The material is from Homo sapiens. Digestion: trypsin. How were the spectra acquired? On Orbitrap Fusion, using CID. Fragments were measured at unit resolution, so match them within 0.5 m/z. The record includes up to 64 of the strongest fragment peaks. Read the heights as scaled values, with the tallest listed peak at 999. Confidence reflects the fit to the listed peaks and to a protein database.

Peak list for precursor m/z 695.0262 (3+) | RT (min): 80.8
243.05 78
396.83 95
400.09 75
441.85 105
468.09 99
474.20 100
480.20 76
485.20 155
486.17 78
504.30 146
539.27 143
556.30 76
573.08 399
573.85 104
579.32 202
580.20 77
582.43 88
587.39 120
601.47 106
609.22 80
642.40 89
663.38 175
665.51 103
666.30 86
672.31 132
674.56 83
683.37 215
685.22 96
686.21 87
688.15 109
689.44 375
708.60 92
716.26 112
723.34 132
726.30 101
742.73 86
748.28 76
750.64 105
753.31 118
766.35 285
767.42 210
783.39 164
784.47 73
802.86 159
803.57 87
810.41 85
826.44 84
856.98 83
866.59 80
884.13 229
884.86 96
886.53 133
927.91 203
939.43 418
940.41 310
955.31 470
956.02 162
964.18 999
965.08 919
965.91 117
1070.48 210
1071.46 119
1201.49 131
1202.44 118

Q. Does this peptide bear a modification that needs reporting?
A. Yes, namely a TMT 6/10/11-plex tag on the N-terminus.

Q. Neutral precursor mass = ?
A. By the relation M = (m/z − 1.00728) × 3, M is 2082.057 Da.

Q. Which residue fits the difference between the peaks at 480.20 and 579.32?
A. They sit 99.12 apart, and that matches valine (V) (residue mass 99.07).

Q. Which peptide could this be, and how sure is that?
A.
1. (+229.16)-SYVSSGEMMVGGLAPGRR (near certain, 99%)

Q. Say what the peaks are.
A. {"y4(2+)": 243.05, "y9(2+)": 441.85, "b2": 480.20, "y4": 485.20, "y5-NH3": 539.27, "y5": 556.30, "y11(2+)": 573.08, "b3": 579.32, "b3 iso1": 580.20, "b9(2+)": 601.47, "y7": 726.30, "b5 or y15(2+)": 753.31, "y8-NH3": 766.35, "y8": 783.39, "y8 iso1": 784.47, "y16(2+)": 802.86, "b6": 810.41, "y17(2+)": 884.13, "b7": 939.43, "b7 iso1": 940.41, "b17(2+)": 955.31, "b8": 1070.48, "b8 iso1": 1071.46, "b9": 1201.49, "b9 iso1": 1202.44}

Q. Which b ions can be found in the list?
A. b2, b3, b6, b7, b8, b9 and b17.

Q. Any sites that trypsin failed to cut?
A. 1 (after R17).